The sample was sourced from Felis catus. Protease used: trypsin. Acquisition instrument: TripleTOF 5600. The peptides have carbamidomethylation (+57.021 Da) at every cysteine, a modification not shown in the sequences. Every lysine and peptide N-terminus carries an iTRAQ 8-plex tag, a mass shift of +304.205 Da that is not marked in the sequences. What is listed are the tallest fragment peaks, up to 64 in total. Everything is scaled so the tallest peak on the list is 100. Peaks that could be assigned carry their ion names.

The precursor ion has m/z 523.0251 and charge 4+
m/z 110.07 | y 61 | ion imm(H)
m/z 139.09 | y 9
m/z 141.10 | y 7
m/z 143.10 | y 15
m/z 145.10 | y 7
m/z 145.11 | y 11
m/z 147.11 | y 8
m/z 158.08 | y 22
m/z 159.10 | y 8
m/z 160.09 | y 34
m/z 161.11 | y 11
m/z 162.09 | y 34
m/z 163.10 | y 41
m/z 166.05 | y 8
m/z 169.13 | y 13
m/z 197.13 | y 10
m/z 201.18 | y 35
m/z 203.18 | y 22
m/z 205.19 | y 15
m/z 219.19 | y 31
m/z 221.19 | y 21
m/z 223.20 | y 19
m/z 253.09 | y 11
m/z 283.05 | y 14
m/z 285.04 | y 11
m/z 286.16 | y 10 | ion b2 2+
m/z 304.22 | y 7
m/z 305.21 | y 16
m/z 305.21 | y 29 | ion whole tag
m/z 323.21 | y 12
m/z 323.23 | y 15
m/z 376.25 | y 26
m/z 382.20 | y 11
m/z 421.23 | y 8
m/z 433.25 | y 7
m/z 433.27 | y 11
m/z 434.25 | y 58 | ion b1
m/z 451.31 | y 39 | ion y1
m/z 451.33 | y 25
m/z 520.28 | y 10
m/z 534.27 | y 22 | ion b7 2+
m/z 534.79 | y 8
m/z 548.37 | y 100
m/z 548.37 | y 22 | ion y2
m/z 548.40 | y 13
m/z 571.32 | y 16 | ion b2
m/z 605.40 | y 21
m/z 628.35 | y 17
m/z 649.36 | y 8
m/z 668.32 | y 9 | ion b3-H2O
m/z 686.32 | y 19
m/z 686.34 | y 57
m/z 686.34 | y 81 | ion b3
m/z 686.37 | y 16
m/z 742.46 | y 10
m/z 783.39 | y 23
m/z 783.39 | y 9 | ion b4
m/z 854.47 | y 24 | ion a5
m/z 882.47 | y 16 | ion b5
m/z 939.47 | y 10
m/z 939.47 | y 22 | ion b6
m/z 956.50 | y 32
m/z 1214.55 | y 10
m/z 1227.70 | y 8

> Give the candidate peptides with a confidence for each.
EHDPVGQM(ox)VNNPK
How sure: near certain
Alternative assignments: none close

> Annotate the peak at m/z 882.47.
The signal at m/z 882.47 is annotated b5: the first 5 residues (EHDPV), charge 1+.